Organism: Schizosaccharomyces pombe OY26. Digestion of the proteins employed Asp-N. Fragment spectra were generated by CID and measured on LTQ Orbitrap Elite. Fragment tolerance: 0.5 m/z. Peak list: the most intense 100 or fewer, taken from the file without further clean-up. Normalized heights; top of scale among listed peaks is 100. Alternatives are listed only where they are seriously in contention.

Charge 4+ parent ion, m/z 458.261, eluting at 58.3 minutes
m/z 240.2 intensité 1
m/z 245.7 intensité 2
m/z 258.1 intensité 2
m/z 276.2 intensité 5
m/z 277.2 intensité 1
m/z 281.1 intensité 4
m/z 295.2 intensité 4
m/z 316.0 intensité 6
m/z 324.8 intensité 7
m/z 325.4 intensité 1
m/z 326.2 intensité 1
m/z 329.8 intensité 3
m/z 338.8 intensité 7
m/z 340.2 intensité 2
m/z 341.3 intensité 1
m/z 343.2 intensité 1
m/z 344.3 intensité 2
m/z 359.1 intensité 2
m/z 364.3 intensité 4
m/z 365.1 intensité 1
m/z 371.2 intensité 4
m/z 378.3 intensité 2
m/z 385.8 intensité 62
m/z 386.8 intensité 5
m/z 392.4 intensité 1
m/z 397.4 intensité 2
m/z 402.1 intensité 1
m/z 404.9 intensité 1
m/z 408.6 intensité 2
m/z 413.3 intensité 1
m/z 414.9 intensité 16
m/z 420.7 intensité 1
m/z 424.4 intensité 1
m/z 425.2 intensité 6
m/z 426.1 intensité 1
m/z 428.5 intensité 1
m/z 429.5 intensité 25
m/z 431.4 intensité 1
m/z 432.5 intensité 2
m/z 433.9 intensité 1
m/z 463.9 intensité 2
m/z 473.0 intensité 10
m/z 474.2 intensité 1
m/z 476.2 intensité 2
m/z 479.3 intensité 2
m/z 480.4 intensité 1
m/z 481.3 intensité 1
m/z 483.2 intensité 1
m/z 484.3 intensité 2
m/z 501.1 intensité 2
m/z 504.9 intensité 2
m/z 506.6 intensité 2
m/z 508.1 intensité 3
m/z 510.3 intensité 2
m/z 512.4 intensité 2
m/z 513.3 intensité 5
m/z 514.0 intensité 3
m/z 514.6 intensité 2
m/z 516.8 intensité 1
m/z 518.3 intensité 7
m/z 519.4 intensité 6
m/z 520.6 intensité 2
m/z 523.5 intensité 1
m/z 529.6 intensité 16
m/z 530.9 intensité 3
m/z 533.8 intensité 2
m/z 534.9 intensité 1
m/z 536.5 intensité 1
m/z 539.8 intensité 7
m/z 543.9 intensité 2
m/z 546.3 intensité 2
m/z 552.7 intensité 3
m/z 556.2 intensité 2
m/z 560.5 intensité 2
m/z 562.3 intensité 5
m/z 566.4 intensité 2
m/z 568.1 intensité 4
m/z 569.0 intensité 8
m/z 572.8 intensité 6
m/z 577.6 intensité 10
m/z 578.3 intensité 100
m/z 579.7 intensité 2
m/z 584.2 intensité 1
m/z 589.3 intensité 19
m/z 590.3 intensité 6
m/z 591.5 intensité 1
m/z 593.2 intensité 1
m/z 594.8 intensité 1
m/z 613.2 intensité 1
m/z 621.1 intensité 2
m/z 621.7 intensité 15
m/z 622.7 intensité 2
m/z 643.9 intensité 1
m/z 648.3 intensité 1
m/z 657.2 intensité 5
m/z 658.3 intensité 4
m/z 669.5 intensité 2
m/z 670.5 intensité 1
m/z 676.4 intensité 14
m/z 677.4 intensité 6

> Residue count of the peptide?
16 residues long.

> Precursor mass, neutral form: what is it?
First m/z − 1.00728, then × 4: 1829.015 Da.

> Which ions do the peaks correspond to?
276.2 -> y2; 371.2 -> b3; 385.8 -> y10^3+; 414.9 -> y11^3+ or b11^3+; 473.0 -> y8^2+; 518.3 -> b4; 529.6 -> y9^2+; 578.3 -> y10^2+; 589.3 -> y5 or b5; 621.7 -> y11^2+ or b11^2+; 676.4 -> b6; 677.4 -> b6 isotope

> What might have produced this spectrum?
DRVFASPLARKLAEEK (high, 99%)

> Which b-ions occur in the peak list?
b3, b4 and b6.